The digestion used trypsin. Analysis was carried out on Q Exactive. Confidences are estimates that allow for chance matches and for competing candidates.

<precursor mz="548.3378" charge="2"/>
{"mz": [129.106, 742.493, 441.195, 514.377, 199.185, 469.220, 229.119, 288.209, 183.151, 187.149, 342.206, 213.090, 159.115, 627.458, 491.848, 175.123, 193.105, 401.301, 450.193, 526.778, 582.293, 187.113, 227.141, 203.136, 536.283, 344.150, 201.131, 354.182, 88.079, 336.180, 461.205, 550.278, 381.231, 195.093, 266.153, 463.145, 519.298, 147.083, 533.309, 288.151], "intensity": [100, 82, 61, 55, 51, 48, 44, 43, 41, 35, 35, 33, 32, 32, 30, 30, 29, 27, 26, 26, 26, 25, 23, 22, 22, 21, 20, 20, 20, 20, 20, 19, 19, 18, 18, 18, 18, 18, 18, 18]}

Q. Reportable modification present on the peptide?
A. Yes, report cyclisation to pyroglutamate on the N-terminus.

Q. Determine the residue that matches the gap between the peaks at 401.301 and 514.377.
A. A difference of 113.076 is observed; it matches leucine or isoleucine (L/I), residue mass 113.084.

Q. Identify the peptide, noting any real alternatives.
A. {"[Gln->pyro-Glu]-QGGKDLLIIR": "secure, 99%"}

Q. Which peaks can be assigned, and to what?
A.
742.493,y6
514.377,y4
469.220,b5
288.209,y2
342.206,int(DLL)
627.458,y5
175.123,y1
401.301,y3
582.293,b6
354.182,b4
336.180,b4-H2O

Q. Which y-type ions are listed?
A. y1, y2, y3, y4, y5 and y6.

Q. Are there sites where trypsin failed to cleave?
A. Missed cleavages: 1; C-terminal to K4.